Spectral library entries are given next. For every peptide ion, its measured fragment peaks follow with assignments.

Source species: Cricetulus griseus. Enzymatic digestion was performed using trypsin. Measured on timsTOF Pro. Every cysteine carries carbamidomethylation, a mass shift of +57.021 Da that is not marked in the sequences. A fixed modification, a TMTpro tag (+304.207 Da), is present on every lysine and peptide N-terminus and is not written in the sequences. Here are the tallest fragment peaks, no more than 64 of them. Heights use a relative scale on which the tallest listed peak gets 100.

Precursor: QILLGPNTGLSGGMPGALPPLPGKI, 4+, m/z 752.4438
* 120.079/11
* 136.070/6
* 145.066/6
* 155.083/71
* 167.105/20
* 169.129/19
* 173.123/7
* 195.109/12
* 226.118/20 (int(PGA))
* 251.248/97
* 253.231/87
* 255.250/75
* 259.264/81
* 261.270/95
* 263.278/100
* 267.290/91
* 277.188/9
* 317.170/7
* 343.212/9
* 349.231/6
* 365.279/17
* 367.209/11
* 369.245/6
* 370.172/4 (int(GPNT))
* 379.103/5
* 393.241/6
* 397.226/5
* 403.163/6
* 405.266/6
* 418.300/4
* 421.272/4
* 423.202/15
* 425.222/6
* 433.272/12 (b1)
* 451.323/13
* 459.334/5
* 546.354/29 (b2)
* 560.344/5
* 564.403/10 (y2)
* 579.377/5
* 621.428/9 (y3)
* 646.407/5
* 659.439/32 (b3)
* 661.456/7
* 664.438/4
* 718.476/62 (y4)
* 728.413/4
* 747.931/5
* 758.510/23
* 772.524/42 (b4)
* 793.473/5
* 829.545/38 (b5)
* 831.562/5 (y5)
* 832.554/5
* 864.515/8
* 871.554/4
* 928.612/12 (y6)
* 1025.673/50 (y7)
* 1034.610/4
* 1124.725/7
* 1141.679/8 (b8)
* 1173.746/8
* 1180.694/10 (b9-H2O)
* 1198.704/5 (b9)
Estimated confidence: very strong, 99%